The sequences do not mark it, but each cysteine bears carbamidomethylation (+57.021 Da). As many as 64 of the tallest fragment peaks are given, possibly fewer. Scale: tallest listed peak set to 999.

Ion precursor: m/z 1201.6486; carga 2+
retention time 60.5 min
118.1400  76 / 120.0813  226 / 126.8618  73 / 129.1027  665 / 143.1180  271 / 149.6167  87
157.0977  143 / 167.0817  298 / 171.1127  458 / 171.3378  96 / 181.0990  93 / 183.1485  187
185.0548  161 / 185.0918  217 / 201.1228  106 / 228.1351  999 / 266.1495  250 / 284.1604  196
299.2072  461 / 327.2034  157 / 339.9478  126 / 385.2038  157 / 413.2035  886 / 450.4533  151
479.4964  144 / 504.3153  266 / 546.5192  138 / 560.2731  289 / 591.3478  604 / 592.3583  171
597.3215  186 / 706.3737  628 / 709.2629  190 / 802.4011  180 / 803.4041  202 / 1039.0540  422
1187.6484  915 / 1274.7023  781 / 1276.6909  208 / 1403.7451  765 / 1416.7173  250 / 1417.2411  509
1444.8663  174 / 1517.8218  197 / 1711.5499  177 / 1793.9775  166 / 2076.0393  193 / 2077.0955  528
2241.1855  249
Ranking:
1. GIGVPSVEFLESPITAVDSPFLK (prob. 90%)
Formula: C112H176N24O34 | Calculated mass: 2401.2781 Da | Error: +1.9 ppm | Matched intensity: 64% | Backbone bonds with an ion: 9 of 22 | Protein: Protein FAM221A (FAM221A, A4D161) | Residues: 211-233 | Precursor neutral mass: 2401.283 Da | Order not fixed by the main ion series: G1-I2, P5-L10, P13-V17, P20-K23
Peak labels: 120.0813: imm. F | 129.1027: y(1)-H2O | 143.1180: a(2) | 157.0977: int. GV | 167.0817: int. PS-H2O | 171.1127: b(2) | 185.0918: int. PS | 228.1351: b(3) | 266.1495: int. VPS-H2O | 284.1604: int. VPS | 299.2072: a(4) | 327.2034: b(4) | 413.2035: int. PSVE | 504.3153: y(4) | 560.2731: int. PSVEF | 591.3478: y(5) | 597.3215: int. PITAVD | 706.3737: y(6) | 1187.6484: y(11) | 1274.7023: y(12) | 1403.7451: y(13)

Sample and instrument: Taxonomy: Homo sapiens. Fragmentation was done with HCD.